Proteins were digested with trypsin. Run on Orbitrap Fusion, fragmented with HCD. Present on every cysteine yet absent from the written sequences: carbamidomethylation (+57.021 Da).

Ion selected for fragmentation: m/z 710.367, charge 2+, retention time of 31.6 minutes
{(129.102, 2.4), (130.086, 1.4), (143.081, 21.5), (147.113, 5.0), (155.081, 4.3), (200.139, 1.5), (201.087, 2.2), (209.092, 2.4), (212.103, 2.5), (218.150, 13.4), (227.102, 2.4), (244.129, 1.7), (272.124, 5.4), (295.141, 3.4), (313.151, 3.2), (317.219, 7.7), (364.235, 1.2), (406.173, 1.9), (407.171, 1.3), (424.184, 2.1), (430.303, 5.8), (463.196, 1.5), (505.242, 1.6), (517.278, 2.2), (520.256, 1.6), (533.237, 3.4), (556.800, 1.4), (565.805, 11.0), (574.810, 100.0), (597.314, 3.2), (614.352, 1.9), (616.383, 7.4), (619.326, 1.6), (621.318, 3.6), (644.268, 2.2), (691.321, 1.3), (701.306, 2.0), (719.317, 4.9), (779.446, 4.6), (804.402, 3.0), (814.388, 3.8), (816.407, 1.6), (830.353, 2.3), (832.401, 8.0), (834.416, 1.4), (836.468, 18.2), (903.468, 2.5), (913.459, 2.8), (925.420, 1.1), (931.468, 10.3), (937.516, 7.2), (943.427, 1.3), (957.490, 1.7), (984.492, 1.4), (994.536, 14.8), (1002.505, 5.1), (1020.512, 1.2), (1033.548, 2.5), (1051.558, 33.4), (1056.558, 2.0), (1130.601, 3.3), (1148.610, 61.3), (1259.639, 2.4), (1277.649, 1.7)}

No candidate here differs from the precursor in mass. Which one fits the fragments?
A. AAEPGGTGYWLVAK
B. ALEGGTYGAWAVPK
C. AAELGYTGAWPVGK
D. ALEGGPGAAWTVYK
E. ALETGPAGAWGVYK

A: AAEPGGTGYWLVAK.

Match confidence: firm
Fragment assignments:
m/z 147.11: y1
m/z 218.15: y2
m/z 317.22: y3
m/z 430.30: y4
m/z 616.38: y5
m/z 779.45: y6
m/z 836.47: y7
m/z 937.52: y8
m/z 994.54: y9
m/z 1051.56: y10
m/z 1148.61: y11
m/z 574.81: y11^2
m/z 1277.65: y12
m/z 143.08: b2
m/z 272.12: b3
m/z 129.10: y1-H2O
m/z 130.09: y1-NH3
m/z 200.14: y2-H2O
m/z 1033.55: y10-H2O
m/z 517.28: y10-H2O^2
m/z 1130.60: y11-H2O
m/z 565.81: y11-H2O^2
m/z 1259.64: y12-H2O
m/z 244.13: a3
m/z 155.08: internal PG
m/z 201.09: internal AE
m/z 209.09: internal EP-H2O
m/z 212.10: internal PGG
m/z 227.10: internal EP
m/z 313.15: internal PGGT
m/z 407.17: internal GYW
m/z 520.26: internal GYWL
m/z 533.24: internal PGGTGY